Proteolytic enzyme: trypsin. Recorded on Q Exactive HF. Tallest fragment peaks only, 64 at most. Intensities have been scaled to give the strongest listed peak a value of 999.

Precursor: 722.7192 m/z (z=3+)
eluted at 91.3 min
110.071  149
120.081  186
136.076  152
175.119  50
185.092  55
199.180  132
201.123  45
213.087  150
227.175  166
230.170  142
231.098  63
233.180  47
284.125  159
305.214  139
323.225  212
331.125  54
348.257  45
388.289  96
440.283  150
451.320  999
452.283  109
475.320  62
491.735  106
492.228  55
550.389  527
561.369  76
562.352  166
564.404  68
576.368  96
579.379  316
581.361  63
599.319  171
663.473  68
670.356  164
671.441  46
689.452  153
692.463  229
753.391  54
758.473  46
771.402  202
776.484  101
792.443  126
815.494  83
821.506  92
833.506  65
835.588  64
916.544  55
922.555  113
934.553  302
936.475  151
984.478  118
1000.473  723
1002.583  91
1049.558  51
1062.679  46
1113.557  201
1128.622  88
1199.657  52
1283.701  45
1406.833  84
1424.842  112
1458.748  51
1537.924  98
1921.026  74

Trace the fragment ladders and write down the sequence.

With m/z 722.7192 and charge 3+, the precursor has a neutral mass of 2165.136 Da.

The y series is read from the C-terminus and starts from water plus a proton (19.018):
y1 451.320: +432.302 = K(+304.21)
y2 579.379: +128.059 = Q
y3 692.463: +113.084 = L/I
y4 821.506: +129.043 = E
y5 922.555: +101.049 = T
From the final y ion to the full peptide (MH+): 1243.59 = a stretch that the mass alone does not identify

b series, N-terminal end first, starting from the mass of a proton (1.007):
b1 452.283: +451.276 = F with the terminal +304.21
b2 599.319: +147.036 = M(+15.99)
b3 670.356: +71.037 = A
b4 771.402: +101.046 = T
b6 1000.473: +229.071 = maybe D + N; order not shown
b7 1113.557: +113.084 = L/I

Across the two ladders, b 1113.557 to the complement of y 922.555: 131.04 = M

Reading, N- to C-terminus: (+304.21)-FM(+15.99)AT<gap 229.071>LMTELQK(+304.21) (unresolved stretches are given as masses). Each L may be isoleucine.

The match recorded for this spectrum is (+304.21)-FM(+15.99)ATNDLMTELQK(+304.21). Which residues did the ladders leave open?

Gap 229.071 -> ND (229.070)
Peptide mass: 2165.136 Da (calculated).

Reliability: 99%
Fragment ions:
m/z 120.081: imm F
m/z 213.087: int. TE-H2O
m/z 231.098: int. TE
m/z 305.214: tag ion
m/z 331.125: int. TND
m/z 451.320: y1
m/z 452.283: b1
m/z 561.369: y2-H2O
m/z 562.352: y2-NH3
m/z 579.379: y2
m/z 599.319: b2
m/z 670.356: b3
m/z 692.463: y3
m/z 753.391: b4-H2O
m/z 771.402: b4
m/z 821.506: y4
m/z 922.555: y5
m/z 936.475: b6-CH4SO
m/z 1000.473: b6
m/z 1049.558: b7-CH4SO
m/z 1113.557: b7